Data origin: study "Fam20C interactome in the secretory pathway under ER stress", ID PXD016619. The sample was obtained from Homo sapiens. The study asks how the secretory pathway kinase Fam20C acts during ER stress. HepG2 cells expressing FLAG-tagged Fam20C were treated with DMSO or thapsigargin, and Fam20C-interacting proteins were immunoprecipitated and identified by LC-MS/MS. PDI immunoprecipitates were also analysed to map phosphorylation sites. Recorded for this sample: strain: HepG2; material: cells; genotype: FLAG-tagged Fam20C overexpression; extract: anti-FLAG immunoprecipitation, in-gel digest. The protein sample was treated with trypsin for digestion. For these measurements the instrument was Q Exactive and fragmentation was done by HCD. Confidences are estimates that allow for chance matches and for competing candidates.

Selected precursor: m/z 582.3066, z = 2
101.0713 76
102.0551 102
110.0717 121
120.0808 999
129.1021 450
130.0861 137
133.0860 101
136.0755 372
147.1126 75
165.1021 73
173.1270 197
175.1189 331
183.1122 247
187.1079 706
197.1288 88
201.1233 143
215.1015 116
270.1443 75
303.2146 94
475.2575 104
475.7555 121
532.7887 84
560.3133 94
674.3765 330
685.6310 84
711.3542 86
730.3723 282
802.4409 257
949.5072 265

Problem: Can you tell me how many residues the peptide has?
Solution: 9 amino acid residues.

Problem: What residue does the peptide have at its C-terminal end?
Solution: Residue: arginine (R).

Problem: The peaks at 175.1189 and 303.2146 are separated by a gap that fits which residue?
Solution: The distance between the peaks is 128.0957, which fits the residue mass of lysine (K), 128.0950.

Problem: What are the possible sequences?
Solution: {"DVFQELEKR": "99%"}

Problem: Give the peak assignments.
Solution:
120.08 → imm F
187.11 → a2
175.12 → y1
674.38 → y5
949.51 → y7
802.44 → y6
475.76 → y7++ isotope
215.10 → b2
475.26 → y7++
102.06 → imm E
303.21 → y2
101.07 → imm Q

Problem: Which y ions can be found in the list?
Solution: y1, y2, y5, y6 and y7.